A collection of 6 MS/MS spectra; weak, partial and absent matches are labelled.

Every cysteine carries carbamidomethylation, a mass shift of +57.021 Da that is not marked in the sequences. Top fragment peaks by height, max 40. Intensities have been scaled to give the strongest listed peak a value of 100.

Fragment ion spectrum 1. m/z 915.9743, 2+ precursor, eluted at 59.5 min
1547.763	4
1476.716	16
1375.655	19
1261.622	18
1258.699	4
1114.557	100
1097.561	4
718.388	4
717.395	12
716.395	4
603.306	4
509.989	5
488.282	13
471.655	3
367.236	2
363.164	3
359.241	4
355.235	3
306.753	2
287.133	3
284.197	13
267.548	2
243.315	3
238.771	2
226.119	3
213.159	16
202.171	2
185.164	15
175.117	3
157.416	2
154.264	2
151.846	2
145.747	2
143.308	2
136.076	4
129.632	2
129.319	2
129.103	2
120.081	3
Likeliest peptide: VLAATNFPWDIDEALR
Est. probability: 0.99
Bonds covered: 11 of 15 | Precursor neutral mass: 1829.934 Da | Order not shown by the fragments: V1-L2, P8-D10, A14-L15
Peaks accounted for: y1 175.12 | y3 359.24 | y4 488.28 | y5 603.31 | y6 716.40 | y9 1114.56 | y10 1261.62 | y11 1375.66 | y12 1476.72 | y13 1547.76 | b2 213.16 | b3 284.20 | b4 355.24 | b7 717.40 | a2 185.16 | internal ATN 287.13 | internal TNF 363.16 | immonium F 120.08

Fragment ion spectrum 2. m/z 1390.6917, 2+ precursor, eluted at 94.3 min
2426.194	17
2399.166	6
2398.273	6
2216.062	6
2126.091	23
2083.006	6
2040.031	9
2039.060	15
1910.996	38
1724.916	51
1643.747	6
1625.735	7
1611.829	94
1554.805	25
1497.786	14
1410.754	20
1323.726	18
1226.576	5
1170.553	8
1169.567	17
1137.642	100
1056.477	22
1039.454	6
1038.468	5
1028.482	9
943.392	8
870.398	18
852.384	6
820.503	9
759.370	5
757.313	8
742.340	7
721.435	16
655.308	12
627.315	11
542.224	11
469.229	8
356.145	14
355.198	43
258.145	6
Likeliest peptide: LPEEWSQWLGGSSWPGYVRPLPPAA
Est. probability: 0.99
Bonds covered: 16 of 24 | Species: Homo sapiens | Precursor neutral mass: 2779.369 Da | Order not shown by the fragments: L1-E4, P15-Y17, P20-L21, P23-A25
Peaks accounted for: y3 258.15 | y4 355.20 | y7 721.44 | y8 820.50 | y11 1137.64 | y12 1323.73 | y13 1410.75 | y14 1497.79 | y15 1554.81 | y16 1611.83 | y17 1724.92 | y18 1911.00 | y19 2039.06 | y20 2126.09 | b4 469.23 | b5 655.31 | b6 742.34 | b7 870.40 | b8 1056.48 | b9 1169.57 | b10 1226.58 | b14 1643.75 | b19 2216.06 | b21 2426.19 | b7-H2O 852.38 | b8-H2O 1038.47 | b8-NH3 1039.45 | b14-H2O 1625.74 | a5 627.32 | a8 1028.48 | internal PEE 356.15 | internal PEEW 542.22 | internal PEEWSQ 757.31

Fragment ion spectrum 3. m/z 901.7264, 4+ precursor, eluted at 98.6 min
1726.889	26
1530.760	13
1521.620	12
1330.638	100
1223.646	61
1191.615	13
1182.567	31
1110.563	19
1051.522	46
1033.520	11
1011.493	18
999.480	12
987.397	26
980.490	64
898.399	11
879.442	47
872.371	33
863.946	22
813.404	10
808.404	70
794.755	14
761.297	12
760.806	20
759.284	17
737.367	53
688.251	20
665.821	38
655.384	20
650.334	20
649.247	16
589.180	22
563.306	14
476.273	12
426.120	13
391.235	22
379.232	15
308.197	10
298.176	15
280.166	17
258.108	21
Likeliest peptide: LVLGGSDPAHYIPPLTFVPVTVPAYWQIHMER
Est. probability: 0.60
Precursor neutral mass: 3602.876 Da
Peaks accounted for: y6 813.40 | y7 999.48 | y10 1330.64 | y10 2+ 665.82 | y12 1530.76 | y14 1726.89 | y14 2+ 863.95 | b11 1110.56 | b12 1223.65 | internal PVT-H2O 280.17 | internal PVT 298.18 | internal IPP 308.20 | internal PPLTFV 655.38

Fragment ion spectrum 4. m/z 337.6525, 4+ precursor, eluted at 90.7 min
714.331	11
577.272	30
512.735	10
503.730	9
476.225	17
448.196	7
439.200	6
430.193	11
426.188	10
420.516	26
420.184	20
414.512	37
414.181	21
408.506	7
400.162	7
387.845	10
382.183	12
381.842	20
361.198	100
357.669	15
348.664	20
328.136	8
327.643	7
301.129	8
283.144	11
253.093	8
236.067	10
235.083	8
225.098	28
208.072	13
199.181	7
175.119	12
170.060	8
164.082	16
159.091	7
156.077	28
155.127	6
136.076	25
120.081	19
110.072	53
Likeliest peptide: ADHFYHTDWR
Est. probability: 0.99
Bonds covered: 9 of 9 | Species: Homo sapiens | Precursor neutral mass: 1346.581 Da | Order not shown by the fragments: none
Peaks accounted for: y1 175.12 | y2 361.20 | y3 476.23 | y4 577.27 | y5 714.33 | y5 2+ 357.67 | y6 2+ 439.20 | y7 2+ 512.74 | y8 3+ 387.85 | y9 3+ 426.19 | y5-H2O 2+ 348.66 | y6-H2O 2+ 430.19 | y7-H2O 2+ 503.73 | internal DH-CO 225.10 | internal DH 253.09 | internal YH 301.13 | internal DHF 400.16 | internal HFY 448.20 | immonium H 110.07 | immonium F 120.08 | immonium Y 136.08 | immonium W 159.09

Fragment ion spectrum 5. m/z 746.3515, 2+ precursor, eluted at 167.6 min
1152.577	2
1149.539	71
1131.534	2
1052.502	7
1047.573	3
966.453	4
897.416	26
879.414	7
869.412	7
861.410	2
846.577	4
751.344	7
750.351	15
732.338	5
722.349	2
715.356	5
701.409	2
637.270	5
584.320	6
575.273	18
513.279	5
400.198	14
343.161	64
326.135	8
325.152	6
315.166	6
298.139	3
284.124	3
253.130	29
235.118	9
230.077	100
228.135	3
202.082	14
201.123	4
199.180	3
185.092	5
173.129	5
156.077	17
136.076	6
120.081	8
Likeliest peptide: NDIPSSYMALFPH
Est. probability: 0.99
Bonds covered: 8 of 12 | Species: Homo sapiens | Precursor neutral mass: 1490.688 Da | Order not shown by the fragments: N1-D2, P4-Y7
Peaks accounted for: y1 156.08 | y2 253.13 | y3 400.20 | y4 513.28 | y5 584.32 | y6 715.36 | y10 1149.54 | y10 2+ 575.27 | b2 230.08 | b3 343.16 | y2-H2O 235.12 | y10-H2O 1131.53 | b3-H2O 325.15 | b3-NH3 326.14 | a2 202.08 | a3 315.17 | internal PS 185.09 | immonium F 120.08 | immonium Y 136.08

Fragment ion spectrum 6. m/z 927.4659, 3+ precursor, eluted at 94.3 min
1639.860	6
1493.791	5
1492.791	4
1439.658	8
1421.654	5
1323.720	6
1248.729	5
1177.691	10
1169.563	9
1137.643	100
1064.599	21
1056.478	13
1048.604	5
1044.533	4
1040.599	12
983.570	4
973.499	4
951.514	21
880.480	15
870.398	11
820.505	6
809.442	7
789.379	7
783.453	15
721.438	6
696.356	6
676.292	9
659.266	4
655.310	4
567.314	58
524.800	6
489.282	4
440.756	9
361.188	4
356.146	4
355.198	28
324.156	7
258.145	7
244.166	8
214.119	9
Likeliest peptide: LPEEWSQWLGGSSWPGYVRPLPPAA
Est. probability: 0.99
Bonds covered: 12 of 24 | Species: Homo sapiens | Precursor neutral mass: 2779.376 Da | Order not shown by the fragments: L1-W5, S6-Q7, G10-S13, R19-L21, P23-A25
Peaks accounted for: y3 258.15 | y4 355.20 | y7 721.44 | y8 820.51 | y9 983.57 | y10 1040.60 | y11 1137.64 | y12 1323.72 | b5 655.31 | b7 870.40 | b8 1056.48 | b9 1169.56 | b13-H2O 1439.66 | internal PEE 356.15

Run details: Sampled organism(s): Homo sapiens. The method of fragmentation was HCD.